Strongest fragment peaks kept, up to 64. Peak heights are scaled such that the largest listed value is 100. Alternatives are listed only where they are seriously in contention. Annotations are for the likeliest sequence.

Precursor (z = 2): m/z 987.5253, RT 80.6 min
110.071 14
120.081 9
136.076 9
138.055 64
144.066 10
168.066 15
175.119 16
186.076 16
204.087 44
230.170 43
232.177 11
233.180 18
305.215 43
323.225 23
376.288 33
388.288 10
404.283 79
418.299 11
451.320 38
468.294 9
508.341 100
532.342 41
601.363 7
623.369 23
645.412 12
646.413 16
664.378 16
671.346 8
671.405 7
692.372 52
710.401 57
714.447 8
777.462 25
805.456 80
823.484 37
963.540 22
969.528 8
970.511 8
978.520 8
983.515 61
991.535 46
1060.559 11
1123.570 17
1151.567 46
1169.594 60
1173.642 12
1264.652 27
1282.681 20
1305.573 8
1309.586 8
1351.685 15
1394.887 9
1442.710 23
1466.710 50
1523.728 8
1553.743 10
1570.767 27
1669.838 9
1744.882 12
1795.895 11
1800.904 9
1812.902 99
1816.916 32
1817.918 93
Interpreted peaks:
451.320  y1 +K(+304.21)
508.341  y2 +G
623.369  y3 +D
710.401  y4 +S
823.484  y5 +L
983.515  y6 +C(+57.02)
1169.594  y7 +W
1282.681  y8 +L
1442.710  y9 +C(+57.02)
1570.767  y10 +Q
404.283  b1 +(+304.21)-V
532.342  b2 +Q
692.372  b3 +C(+57.02)
805.456  b4 +L
991.535  b5 +W
1151.567  b6 +C(+57.02)
1264.652  b7 +L
1351.685  b8 +S
1466.710  b9 +D
1523.728  b10 +G
1553.743  y10-NH3
376.288  a1
664.378  a3
777.462  a4
963.540  a5
1123.570  a6
978.520  parent-H2O++
305.215  tag ion
Leading candidate: (+304.21)-VQC(+57.02)LWC(+57.02)LSDGK(+304.21)
ID confidence: 0.99
Could also be: none
Calculated mass: 1973.0360 Da
Mass error: +0.0 ppm
Share of listed intensity explained: 60%
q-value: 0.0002
Source protein: WD repeat-containing protein 26 (Wdr26, F1LTR1)
Location: 341-351
Measured neutral mass: 1973.036 Da
Residues whose order the peaks leave open: none

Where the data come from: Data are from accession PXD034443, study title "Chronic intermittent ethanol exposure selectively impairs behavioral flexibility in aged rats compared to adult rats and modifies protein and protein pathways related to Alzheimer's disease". In terms of species, the sample is from Rattus norvegicus. Recorded for this sample: material: hippocampus; time: young adult (8 weeks old at start); tmt mix: ethanol gavage and water gavage rats; fraction: 14. Proteins were digested with trypsin. Measurements were performed with Q Exactive HF as the instrument.